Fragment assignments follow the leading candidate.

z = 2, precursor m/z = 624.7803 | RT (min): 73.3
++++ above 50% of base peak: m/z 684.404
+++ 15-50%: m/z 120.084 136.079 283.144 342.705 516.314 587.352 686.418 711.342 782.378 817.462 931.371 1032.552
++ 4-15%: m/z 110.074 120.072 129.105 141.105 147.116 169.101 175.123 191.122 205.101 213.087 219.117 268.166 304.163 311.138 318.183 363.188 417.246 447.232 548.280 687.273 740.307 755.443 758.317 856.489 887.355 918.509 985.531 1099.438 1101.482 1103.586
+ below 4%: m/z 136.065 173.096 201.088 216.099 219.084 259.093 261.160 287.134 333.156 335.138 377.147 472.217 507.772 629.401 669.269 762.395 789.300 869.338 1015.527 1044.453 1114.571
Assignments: 447.232: y(4) | 548.280: y(5) | 711.342: y(6) | 782.378: y(7) | 931.371: y(8) | 1044.453: y(9) | 1101.482: y(10) | 318.183: b(3)
Peptide: FGLC[Methylthio]AYTSQGR (very high, 99%)
Mods: methylthio (MMTS) blocking on C4; Monoisotopic mass: 1247.5427 Da; Precursor mass error: +2.7 ppm; Share of listed intensity explained: 14%; Bonds covered: 7 of 10; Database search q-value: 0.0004; Order not fixed by the main ion series: S8-R11
Apparently also in the isolation window: YFAGTM[Oxidation]AEETAPAVLER (3+), giving 304.163: y(2) | 311.138: b(2) | 417.246: y(3) | 516.314: y(4) | 587.352: y(5) | 684.404: y(6) | 755.443: y(7) | 758.317: b(7) | 856.489: y(8) | 887.355: b(8) | 985.531: y(9) | 1114.571: y(10)

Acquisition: Organism of origin: Rattus norvegicus. Recorded for this sample: strain: BXH6 recombinant inbred; material: liver; genotype: wild type. The protease used was trypsin. Run on Orbitrap Exploris 480, fragmented with HCD.